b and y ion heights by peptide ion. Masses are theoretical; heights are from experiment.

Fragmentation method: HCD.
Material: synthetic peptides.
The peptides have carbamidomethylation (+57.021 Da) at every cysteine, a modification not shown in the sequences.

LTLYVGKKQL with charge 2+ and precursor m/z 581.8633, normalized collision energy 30
215.139:74[b2] 260.160:12[y2] 328.223:13[b3] 336.724:8[y6 2+] 388.255:25[y3] 418.255:36[y7 2+]
474.797:100[y8 2+] 491.286:19[b4] 516.316:26[b9 2+] 525.321:88[y9 2+] 573.372:93[y5] 590.355:5[b5]
672.440:89[y6] 835.504:95[y7] 903.566:15[b8] 948.588:51[y8] 1049.635:13[y9]

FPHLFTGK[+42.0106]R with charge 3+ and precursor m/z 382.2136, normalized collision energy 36
175.119:55[y1] 245.128:1[b2] 252.150:5[y4 2+] 345.224:14[y2] 382.187:44[b3] 402.246:79[y3]
450.756:19[y7 2+] 495.271:14[b4] 503.294:79[y4] 642.340:1[b5] 650.362:100[y5] 763.446:100[y6]
900.505:12[y7]

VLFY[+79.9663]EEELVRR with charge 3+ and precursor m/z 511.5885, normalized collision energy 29
175.119:3[y1] 213.160:8[b2] 331.220:2[y2] 336.711:1[y5 2+] 401.233:3[y6 2+] 430.288:2[y3]
465.754:6[y7 2+] 543.373:2[y4] 587.269:15[y8 2+] 660.803:100[y9 2+] 717.345:29[y10 2+]

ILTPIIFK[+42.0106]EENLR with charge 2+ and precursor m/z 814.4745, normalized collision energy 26
175.119:3[y1] 227.175:29[b2] 288.203:2[y2] 328.223:18[b3] 402.246:4[y3] 425.276:5[b4]
489.256:1[y7 2+] 531.289:5[y4] 538.360:5[b5] 545.798:4[y8 2+] 602.340:3[y9 2+] 650.867:100[y10 2+]
660.331:12[y5] 701.390:51[y11 2+] 830.437:16[y6] 977.505:44[y7] 1090.589:36[y8] 1203.673:9[y9]
1300.726:56[y10] 1401.774:15[y11]

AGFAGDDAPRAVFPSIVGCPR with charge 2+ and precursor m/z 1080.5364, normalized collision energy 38
129.066:2[b2] 175.119:10[y1] 272.172:19[y2] 276.134:20[b3] 347.171:4[b4] 404.193:1[b5]
432.202:4[y3] 489.224:12[y4] 515.241:3[b11 2+] 519.220:3[b6] 588.292:7[y5] 634.247:4[b7]
638.309:1[b13 2+] 679.872:3[y12 2+] 701.376:4[y6] 705.284:4[b8] 728.398:19[y13 2+] 730.352:2[b15 2+]
763.917:100[y14 2+] 788.408:5[y7] 821.430:29[y15 2+] 878.944:1[y16 2+] 885.461:49[y8] 907.454:3[y17 2+]
942.973:2[y18 2+] 958.438:5[b10] 1016.507:2[y19 2+] 1029.475:2[b11] 1032.530:29[y9] 1128.543:6[b12]
1131.598:15[y10] 1202.635:24[y11] 1275.612:10[b13] 1459.696:4[b15] 1572.781:2[b16] 1671.849:2[b17]
1728.870:3[b18]